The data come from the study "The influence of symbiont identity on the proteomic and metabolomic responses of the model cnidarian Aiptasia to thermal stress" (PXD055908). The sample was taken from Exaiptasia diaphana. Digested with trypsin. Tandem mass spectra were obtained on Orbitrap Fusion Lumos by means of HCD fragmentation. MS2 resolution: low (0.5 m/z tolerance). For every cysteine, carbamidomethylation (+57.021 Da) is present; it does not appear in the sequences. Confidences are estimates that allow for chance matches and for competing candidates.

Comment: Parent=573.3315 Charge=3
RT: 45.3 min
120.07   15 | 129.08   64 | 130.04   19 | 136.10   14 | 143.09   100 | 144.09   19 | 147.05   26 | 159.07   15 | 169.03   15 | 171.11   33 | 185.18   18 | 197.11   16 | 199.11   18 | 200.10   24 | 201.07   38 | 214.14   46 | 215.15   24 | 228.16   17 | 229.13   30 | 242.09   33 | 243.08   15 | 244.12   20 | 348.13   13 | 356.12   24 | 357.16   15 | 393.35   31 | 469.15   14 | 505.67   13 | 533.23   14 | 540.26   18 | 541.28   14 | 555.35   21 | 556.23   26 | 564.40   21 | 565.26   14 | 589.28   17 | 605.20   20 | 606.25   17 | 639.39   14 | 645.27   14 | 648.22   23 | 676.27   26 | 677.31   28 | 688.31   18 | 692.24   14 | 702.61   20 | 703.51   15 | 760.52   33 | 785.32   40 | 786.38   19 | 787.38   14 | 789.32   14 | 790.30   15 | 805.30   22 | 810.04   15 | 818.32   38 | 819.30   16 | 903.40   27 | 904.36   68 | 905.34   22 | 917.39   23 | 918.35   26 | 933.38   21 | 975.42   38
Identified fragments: 129.08 y1-H2O; 785.32 y7; 171.11 a2; 760.52 y13++; 393.35 y7++; 147.05 y1; 805.30 b7; 933.38 b8; 605.20 b5; 199.11 b2; 688.31 y6; 228.16 y2-H2O; 589.28 y5; 810.04 y14++; 692.24 b6; 469.15 y12+++; 136.10 imm Y
Top candidate: VVDKYSLKPVVDEVK
Assignment confidence: 0.99
Mods: none
Elemental formula: C79H132N18O24
Precursor mass error: +3.8 ppm
Explained intensity: 27%
Backbone bonds with an ion: 10 of 14
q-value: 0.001
Measured neutral mass: 1716.973 Da
Order not shown by the fragments: K4-Y5, V11-V14